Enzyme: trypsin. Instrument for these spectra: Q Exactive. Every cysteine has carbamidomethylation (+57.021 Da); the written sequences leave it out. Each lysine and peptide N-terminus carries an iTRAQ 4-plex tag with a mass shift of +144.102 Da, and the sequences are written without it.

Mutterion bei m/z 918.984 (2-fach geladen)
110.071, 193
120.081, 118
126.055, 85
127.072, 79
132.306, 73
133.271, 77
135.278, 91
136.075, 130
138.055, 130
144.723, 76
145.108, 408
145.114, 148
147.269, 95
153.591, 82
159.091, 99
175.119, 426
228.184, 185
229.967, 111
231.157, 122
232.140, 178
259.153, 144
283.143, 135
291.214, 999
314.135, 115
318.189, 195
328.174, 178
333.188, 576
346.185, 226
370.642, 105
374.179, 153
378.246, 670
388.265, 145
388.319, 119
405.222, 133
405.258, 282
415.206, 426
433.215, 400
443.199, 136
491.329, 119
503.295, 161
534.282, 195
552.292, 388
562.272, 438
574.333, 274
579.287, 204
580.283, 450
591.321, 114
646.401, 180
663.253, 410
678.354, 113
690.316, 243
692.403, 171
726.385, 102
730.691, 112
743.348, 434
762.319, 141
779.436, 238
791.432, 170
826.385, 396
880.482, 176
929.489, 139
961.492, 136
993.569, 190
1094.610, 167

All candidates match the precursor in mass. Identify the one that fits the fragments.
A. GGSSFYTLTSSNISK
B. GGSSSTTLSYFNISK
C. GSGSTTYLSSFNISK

GGSSFYTLTSSNISK, listed as A. Number of matched b and y ions: 13 for A, 6 for B and 5 for C.

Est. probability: 0.99
Peak identities:
- 120.081: immonium F
- 136.075: immonium Y
- 145.108: cleaved tag
- 231.157: a(2)
- 259.153: b(2)
- 291.214: y(1)
- 318.189: a(3)
- 328.174: b(3)-H2O
- 346.185: b(3)
- 378.246: y(2)
- 405.222: a(4)
- 415.206: b(4)-H2O
- 433.215: b(4)
- 491.329: y(3)
- 552.292: a(5)
- 562.272: b(5)-H2O
- 580.283: b(5)
- 692.403: y(5)
- 743.348: b(6)
- 779.436: y(6)
- 826.385: b(7)-H2O
- 880.482: y(7)
- 993.569: y(8)
- 1094.610: y(9)